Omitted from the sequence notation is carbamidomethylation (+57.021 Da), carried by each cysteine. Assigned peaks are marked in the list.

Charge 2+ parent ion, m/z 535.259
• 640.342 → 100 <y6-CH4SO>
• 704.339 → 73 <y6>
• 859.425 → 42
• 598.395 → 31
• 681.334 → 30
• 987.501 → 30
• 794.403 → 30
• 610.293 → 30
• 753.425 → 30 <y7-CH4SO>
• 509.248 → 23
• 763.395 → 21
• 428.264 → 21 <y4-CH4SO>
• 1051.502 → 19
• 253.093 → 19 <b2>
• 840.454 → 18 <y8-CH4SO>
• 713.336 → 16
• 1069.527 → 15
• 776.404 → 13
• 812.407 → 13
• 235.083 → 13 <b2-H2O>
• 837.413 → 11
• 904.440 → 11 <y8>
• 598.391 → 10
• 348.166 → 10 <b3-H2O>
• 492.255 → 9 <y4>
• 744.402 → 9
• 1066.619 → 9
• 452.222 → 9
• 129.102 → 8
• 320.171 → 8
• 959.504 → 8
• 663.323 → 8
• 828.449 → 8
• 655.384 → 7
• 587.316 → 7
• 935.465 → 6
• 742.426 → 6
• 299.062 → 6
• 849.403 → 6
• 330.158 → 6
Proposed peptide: (+27.99)-HSLPDGIM(+15.99)R - 85%
Modifications: formylation on the N-terminus and oxidation on M8; Formula: C44H72N14O15S; Bonds covered: 4 of 8; Source protein: Adenosylhomocysteinase (CHLRE_03g204250v5, A8IXE0); Protein positions: 245-253; Organism: Chlamydomonas reinhardtii; Measured neutral mass: 1068.503 Da; Stretches of unproven order: P4-D5, G6-R9

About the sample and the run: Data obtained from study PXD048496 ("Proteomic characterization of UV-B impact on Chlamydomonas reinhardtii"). Sampled organism(s): Chlamydomonas reinhardtii. Sample conditions: material: cells, membrane-enriched pellet; treatment: UV-B; time: 16 h; medium: High Salt Medium. The protease here was trypsin. Instrument of acquisition: Q Exactive HF.